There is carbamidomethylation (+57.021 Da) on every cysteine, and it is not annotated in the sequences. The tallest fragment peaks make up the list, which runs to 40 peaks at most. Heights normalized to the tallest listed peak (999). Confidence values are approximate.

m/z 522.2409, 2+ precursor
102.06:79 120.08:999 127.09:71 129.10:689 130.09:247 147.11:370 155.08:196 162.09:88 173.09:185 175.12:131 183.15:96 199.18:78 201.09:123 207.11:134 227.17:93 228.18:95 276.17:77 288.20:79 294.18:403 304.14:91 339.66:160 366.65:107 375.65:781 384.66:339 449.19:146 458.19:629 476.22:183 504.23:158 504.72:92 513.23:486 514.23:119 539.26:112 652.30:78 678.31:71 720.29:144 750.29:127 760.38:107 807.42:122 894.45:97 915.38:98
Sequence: no confident match
Neutral mass: 1042.467 Da

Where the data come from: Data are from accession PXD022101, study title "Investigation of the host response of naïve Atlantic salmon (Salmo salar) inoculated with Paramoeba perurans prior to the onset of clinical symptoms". The sample originates from Salmo salar. Naive Atlantic salmon were challenged with the amoeba Paramoeba perurans, the cause of amoebic gill disease, and gill and serum were sampled from unchallenged controls and at 2, 3, 4, 7, 9, 11 and 14 days post-inoculation (four fish per timepoint). Label-free proteomics compared each timepoint with naive controls to characterise the early host immune response. This deposit holds serum runs only. Experimental condition: material: blood serum. The proteins were cleaved with trypsin. Mass spectrometer: Q Exactive. Fragmentation method: HCD.